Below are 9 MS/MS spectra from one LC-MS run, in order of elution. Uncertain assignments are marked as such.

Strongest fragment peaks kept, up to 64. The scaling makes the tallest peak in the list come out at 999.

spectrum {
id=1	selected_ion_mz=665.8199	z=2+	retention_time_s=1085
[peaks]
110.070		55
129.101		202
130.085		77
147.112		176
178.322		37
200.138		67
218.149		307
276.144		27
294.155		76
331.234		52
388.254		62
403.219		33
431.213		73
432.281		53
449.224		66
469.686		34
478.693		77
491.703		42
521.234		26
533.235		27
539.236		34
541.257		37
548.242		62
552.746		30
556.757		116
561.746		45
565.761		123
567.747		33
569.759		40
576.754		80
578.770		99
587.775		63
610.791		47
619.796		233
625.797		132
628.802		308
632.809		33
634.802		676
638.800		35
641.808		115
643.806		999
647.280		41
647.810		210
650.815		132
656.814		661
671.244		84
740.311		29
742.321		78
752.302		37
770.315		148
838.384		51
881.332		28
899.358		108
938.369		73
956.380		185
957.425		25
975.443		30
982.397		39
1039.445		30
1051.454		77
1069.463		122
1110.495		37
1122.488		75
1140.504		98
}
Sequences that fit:
1. VGHHSEVETLAK, carrying an aluminium ion in place of three protons (+23.958 Da) at an undetermined site, 0.90
Observed mass: 1329.625 Da
Peak annotations:
110.070,imm(H)
129.101,a2
130.085,y1-17
147.112,y1
200.138,y2-18
218.149,y2
276.144,b3-18
294.155,b3
331.234,y3
403.219,a4
431.213,b4
432.281,y4
491.703,b9-18^2+
548.242,b10-18^2+
578.770,y10-18^2+
587.775,y10^2+
656.814,precursor-18^2+
671.244,b6
742.321,a7
752.302,b7-18
770.315,b7
899.358,b8
982.397,b9-18

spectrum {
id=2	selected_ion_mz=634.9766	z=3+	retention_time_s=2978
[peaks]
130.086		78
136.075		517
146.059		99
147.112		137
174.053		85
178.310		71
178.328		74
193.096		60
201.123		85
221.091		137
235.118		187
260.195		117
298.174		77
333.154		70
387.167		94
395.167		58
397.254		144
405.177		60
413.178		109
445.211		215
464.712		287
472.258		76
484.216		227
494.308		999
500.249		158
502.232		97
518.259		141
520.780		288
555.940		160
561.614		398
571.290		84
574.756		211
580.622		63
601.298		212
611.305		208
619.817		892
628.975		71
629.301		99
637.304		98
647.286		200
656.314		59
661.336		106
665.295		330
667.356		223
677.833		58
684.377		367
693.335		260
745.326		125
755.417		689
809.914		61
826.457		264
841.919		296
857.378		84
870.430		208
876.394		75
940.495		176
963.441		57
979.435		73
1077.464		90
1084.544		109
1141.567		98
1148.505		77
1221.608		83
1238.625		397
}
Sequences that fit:
1. YGPSLM[Oxidation]PGGSNAAW[Trp->Kynurenin]PHIK, 0.90
Elemental formula: C85H127N23O25S; Precursor mass error: -0.8 ppm; Intensity explained: 83%; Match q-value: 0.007; Observed mass: 1901.908 Da; Stretches of unproven order: P3-S4
Peak annotations:
130.086,y1-17
136.075,imm(Y)
147.112,y1
193.096,a2
201.123,SL internal
221.091,b2
235.118,PH internal
260.195,y2
298.174,PSL internal
333.154,AAW[Trp->Kynurenin] internal
387.167,b4-18
397.254,y3
405.177,b4
413.178,PGGSN internal
445.211,PSLM[Oxidation] internal
484.216,PGGSNA internal
494.308,y4
500.249,b5-18
518.259,b5
561.614,y16^3+
571.290,y11^2+
580.622,y17^3+
601.298,b6-64
611.305,y12-17^2+
619.817,y12^2+
628.975,precursor-18^3+
629.301,precursor-17^3+
637.304,a6
647.286,b6-18
661.336,y13-64^2+
665.295,b6
667.356,y5-17
684.377,y5
693.335,y13^2+
755.417,y6
809.914,y16-64^2+
826.457,y7
841.919,y16^2+
870.430,y17^2+
876.394,b9
940.495,y8
1077.464,b11
1084.544,y10
1141.567,y11
1148.505,b12
1221.608,y12-17
1238.625,y12

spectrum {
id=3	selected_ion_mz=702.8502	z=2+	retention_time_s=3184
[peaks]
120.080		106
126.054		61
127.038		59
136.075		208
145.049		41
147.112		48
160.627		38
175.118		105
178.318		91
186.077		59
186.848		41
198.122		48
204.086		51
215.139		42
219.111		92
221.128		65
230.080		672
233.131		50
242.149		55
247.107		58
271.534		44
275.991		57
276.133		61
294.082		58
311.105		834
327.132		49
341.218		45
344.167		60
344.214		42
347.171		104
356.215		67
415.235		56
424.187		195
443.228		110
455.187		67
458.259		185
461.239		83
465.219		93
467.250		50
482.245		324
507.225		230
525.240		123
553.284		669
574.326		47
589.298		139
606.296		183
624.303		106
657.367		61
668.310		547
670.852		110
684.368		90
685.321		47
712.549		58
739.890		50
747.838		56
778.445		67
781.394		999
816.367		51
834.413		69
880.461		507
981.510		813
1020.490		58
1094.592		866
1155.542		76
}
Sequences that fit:
1. YM[Oxidation]ITVIDAP[Oxidation]GHR, 0.50
2. YM[Oxidation]ITVIDAPGH[Oxidation]R, 0.25
3. other, 0.25
The doubt is over which residue is modified.
Observed mass: 1403.686 Da
Peak annotations (first sequence):
136.075,imm(Y)
175.118,y1
215.139,IT internal
247.107,b2-64
311.105,b2
424.187,b3
461.239,b4-64
465.219,y4-17
482.245,y4
507.225,b4-18
525.240,b4
553.284,y5
606.296,b5-18
624.303,b5
668.310,y6
670.852,precursor-64^2+
781.394,y7
834.413,b7-18
880.461,y8
981.510,y9
1094.592,y10

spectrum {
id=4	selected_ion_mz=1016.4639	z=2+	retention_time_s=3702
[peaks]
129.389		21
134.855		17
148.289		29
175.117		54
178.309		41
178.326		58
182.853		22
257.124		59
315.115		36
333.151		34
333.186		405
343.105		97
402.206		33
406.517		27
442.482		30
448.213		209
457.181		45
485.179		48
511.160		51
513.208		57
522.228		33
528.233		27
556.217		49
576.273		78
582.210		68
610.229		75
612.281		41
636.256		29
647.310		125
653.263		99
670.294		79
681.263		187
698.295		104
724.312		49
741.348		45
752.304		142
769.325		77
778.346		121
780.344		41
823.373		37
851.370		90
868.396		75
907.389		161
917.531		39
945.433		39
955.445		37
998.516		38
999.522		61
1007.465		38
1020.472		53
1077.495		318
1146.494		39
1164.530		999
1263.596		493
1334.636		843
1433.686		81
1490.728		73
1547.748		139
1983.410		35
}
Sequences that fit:
1. AANC[Nethylmaleimide]GGVAVSGLEMAQN[Deamidated]SAR, 0.99
Elemental formula: C81H134N26O31S2; Precursor mass error: -0.8 ppm; Intensity explained: 79%; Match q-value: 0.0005; Observed mass: 2030.913 Da; Stretches of unproven order: S18-A19
Peak annotations:
175.117,y1
257.124,b3
333.186,y3
343.105,NC[Nethylmaleimide] internal
448.213,y4
485.179,b4
576.273,y5
647.310,y6
670.294,a7
681.263,b7-17
698.295,b7
752.304,b8-17
769.325,b8
778.346,y7
851.370,b9-17
868.396,b9
907.389,y8
945.433,y18^2+
1007.465,precursor-18^2+
1020.472,y9
1077.495,y10
1164.530,y11
1263.596,y12
1334.636,y13
1433.686,y14
1490.728,y15
1547.748,y16

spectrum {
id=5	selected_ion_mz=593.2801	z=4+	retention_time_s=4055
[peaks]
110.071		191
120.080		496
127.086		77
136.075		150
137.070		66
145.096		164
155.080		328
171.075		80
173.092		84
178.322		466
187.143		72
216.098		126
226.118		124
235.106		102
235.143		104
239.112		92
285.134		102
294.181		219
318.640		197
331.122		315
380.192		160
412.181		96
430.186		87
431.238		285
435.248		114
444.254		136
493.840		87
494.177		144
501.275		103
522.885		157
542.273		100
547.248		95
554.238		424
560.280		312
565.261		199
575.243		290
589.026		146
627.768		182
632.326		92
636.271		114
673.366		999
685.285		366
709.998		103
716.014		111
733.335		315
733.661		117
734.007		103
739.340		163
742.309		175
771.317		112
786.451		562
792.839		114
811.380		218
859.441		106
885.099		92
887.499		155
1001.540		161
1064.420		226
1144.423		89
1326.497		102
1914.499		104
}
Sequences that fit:
1. ATAGDT[Dehydrated]HLGGEDFDNTLLEHFK, 0.35
2. ATAGD[Dehydrated]THLGGEDFDNTLLEHFK, 0.30
3. AT[Dehydrated]AGDTHLGGEDFDNTLLEHFK, 0.20
4. other, 0.15
The doubt is over which residue is modified.
Observed mass: 2369.091 Da
Peak annotations (first sequence):
110.071,imm(H)
120.080,imm(F)
145.096,a2
155.080,b2-18
173.092,b2
216.098,NT internal
226.118,b3-18
285.134,HF internal
294.181,y2
318.640,b7^2+
331.122,DNT internal
380.192,LEH internal
431.238,y3
435.248,y7-18^2+
444.254,y7^2+
501.275,y8^2+
542.273,y4-18
554.238,b12^2+
560.280,y4
589.026,precursor-17^4+
627.768,b13^2+
632.326,y10^2+
636.271,b7
673.366,y5
685.285,b14^2+
733.335,y20^3+
742.309,b15^2+
786.451,y6
792.839,b16^2+
811.380,y14^2+
887.499,y7
1001.540,y8

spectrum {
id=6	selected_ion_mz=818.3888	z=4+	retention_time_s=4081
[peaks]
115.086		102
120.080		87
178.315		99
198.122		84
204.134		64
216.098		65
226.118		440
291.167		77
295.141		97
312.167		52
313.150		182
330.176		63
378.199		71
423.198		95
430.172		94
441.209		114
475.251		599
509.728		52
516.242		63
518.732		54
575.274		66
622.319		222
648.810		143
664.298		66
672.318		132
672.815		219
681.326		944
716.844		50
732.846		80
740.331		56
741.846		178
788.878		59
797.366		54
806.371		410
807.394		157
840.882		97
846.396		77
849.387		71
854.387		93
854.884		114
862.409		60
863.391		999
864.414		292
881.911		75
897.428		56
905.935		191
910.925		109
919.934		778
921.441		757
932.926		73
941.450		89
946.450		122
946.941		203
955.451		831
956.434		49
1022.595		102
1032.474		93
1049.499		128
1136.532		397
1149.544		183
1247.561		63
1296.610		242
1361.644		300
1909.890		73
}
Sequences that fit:
1. FN[Deamidated]GGGHINHTLFWENLAPQSQGGGQFPSSGK, 0.90
2. FNGGGHIN[Deamidated]HTLFWENLAPQSQGGGQFPSSGK, 0.05
The doubt is over which residue is modified.
Elemental formula: C146H208N42O45; Precursor mass error: -0.5 ppm; Intensity explained: 86%; Observed mass: 3269.526 Da; Stretches of unproven order: F1-T10, P18-Q19, G24-Q25, G30-K31
Peak annotations (first sequence):
120.080,imm(F)
198.122,PQ-28 internal
204.134,y2
216.098,QS internal
226.118,PQ internal
291.167,y3
295.141,PQS-18 internal
313.150,PQS internal
378.199,y4
430.172,WEN internal
441.209,PQSQ internal
475.251,y5
509.728,b10-18^2+
518.732,b10^2+
575.274,b11^2+
622.319,y6
648.810,b12^2+
672.318,y14-18^2+
672.815,y14-17^2+
681.326,y14^2+
716.844,y15^2+
732.846,b13-18^2+
741.846,b13^2+
797.366,b14-18^2+
806.371,b14^2+
807.394,y8
854.387,b15-18^2+
854.884,b15-17^2+
863.391,b15^2+
864.414,y9
910.925,b16-18^2+
919.934,b16^2+
921.441,y10
946.941,b17-17^2+
955.451,b17^2+
1032.474,y11-17
1049.499,y11
1136.532,y12
1149.544,b11
1247.561,y13-17
1296.610,b12
1361.644,y14
1909.890,b17

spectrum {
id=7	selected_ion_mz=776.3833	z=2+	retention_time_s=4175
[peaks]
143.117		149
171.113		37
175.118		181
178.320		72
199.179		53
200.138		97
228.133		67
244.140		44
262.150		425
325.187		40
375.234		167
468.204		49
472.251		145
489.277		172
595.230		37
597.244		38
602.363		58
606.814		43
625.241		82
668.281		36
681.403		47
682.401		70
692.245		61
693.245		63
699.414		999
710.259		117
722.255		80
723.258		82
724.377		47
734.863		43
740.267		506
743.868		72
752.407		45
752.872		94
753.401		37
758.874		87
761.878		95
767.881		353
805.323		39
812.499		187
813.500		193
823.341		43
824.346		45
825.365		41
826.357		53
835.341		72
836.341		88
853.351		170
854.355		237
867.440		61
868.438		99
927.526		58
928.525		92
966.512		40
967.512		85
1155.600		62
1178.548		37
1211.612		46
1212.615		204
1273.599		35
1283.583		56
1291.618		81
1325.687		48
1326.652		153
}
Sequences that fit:
1. GIVDSEDLPLNISR and an aluminium ion in place of three protons (+23.958 Da), position not fixed by the fragments, 0.90
Observed mass: 1550.752 Da
Peak annotations:
143.117,a2
171.113,b2
175.118,y1
200.138,LN-28 internal
228.133,LN internal
244.140,y2-18
262.150,y2
325.187,PLN internal
375.234,y3
472.251,y4-17
489.277,y4
597.244,a6
602.363,y5
625.241,b6
681.403,y6-18
699.414,y6
722.255,b7-18
740.267,b7
812.499,y7
813.500,y7 M+1
835.341,b8-18
853.351,b8
927.526,y8
1273.599,b12-17

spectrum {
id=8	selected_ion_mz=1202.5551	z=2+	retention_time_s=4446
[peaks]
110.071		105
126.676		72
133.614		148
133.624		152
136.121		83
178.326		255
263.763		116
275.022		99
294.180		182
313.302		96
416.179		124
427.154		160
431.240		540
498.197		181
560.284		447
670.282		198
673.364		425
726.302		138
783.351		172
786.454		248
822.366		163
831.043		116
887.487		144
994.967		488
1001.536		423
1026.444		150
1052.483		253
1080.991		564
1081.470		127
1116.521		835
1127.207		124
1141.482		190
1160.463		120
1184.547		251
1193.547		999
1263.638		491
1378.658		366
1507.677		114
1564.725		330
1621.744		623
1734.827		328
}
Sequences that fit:
1. ATAGDTH[Oxidation]LGGEDFDNTLLEHFK, 0.75
2. other, 0.25
Observed mass: 2403.096 Da
Peak annotations:
110.071,imm(H)
294.180,y2
416.179,b5
427.154,GDTH[Oxidation] internal
431.240,y3
560.284,y4
670.282,b7
673.364,y5
783.351,b8
786.454,y6
822.366,b9-18
887.487,y7
994.967,y17^2+
1001.536,y8
1026.444,b11
1052.483,y18^2+
1080.991,y19^2+
1116.521,y20^2+
1141.482,b12
1193.547,precursor-18^2+
1263.638,y10
1378.658,y11
1564.725,y13
1621.744,y14
1734.827,y15

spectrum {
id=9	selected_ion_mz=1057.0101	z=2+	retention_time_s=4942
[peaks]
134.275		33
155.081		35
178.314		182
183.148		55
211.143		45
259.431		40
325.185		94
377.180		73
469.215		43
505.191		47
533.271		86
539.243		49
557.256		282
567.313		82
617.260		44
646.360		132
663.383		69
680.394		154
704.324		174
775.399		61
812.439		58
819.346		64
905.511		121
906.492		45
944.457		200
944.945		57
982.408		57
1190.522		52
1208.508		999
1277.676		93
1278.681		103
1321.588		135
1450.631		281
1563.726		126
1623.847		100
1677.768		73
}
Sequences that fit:
1. GPAPLNLEIPEYDFPED[Dehydrated]SK, 0.35
2. GPAPLNLEIPEYDFPEDS[Dehydrated]K, 0.30
3. GPAPLNLEIPEYDFPE[Dehydrated]DSK, 0.20
The doubt is over which residue is modified.
Observed mass: 2112.006 Da
Peak annotations (first sequence):
155.081,b2
183.148,PL-28 internal
211.143,PL internal
325.185,PLN internal
505.191,PEYD internal
533.271,b6-17
539.243,y5-18
557.256,y5
567.313,PLNLE internal
646.360,b7-17
663.383,b7
680.394,PLNLEI internal
704.324,y6
775.399,b8-17
819.346,y7
905.511,b9
944.457,y16^2+
982.408,y8
1208.508,y10
1321.588,y11
1450.631,y12
1563.726,y13
1677.768,y14

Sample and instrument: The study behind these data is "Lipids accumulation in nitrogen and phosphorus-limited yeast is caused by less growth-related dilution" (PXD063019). Species in the dataset: Yarrowia lipolytica and Rhodotorula toruloides. Protease used: trypsin. How were the ions fragmented? By HCD.